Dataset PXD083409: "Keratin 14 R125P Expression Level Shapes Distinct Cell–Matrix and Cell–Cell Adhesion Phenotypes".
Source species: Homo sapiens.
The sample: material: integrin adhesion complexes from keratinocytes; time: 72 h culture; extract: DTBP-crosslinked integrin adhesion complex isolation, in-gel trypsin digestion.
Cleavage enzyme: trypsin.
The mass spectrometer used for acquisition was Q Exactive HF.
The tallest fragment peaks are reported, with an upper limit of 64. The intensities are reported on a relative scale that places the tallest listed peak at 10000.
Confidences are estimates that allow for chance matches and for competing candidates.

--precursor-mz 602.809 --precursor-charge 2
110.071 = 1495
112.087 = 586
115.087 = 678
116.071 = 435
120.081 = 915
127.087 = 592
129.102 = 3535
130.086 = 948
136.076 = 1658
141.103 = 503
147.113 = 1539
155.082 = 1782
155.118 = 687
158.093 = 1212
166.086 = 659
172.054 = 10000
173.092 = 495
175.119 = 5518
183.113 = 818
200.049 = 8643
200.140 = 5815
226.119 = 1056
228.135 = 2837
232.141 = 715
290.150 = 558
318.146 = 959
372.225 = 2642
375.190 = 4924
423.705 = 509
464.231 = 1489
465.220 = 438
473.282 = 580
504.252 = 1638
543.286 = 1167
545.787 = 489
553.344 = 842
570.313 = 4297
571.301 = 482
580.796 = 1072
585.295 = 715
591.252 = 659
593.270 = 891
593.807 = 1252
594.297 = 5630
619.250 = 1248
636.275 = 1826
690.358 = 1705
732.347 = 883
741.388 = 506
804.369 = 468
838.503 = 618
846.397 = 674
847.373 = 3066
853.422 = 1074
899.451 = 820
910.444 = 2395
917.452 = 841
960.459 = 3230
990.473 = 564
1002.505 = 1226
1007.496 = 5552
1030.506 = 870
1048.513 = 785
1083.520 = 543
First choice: NLIDRETGMR
How sure: 99%
Formula: C48H85N17O17S
Calculated mass: 1203.6030 Da
Matched intensity: 37%
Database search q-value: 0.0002
Protein: Desmoplakin (DSP, P15924)
Precursor neutral mass: 1203.603 Da
Ion assignments:
175.12: y1 +R
464.23: y4 +TGM
593.27: y5 +E
375.19: y6^2+ +R
545.79: y9^2+ +LID
228.14: b2 +NL
741.39: b6
899.45: b8 +TG
1030.51: b9 +M
158.09: y1-NH3
732.35: y6-NH3
846.40: y7-H2O
847.37: y7-NH3
423.71: y7-H2O^2+
960.46: y8-NH3
200.14: a2
1002.51: a9
593.81: precursor-H2O^2+
594.30: precursor-NH3^2+
112.09: immonium R-NH3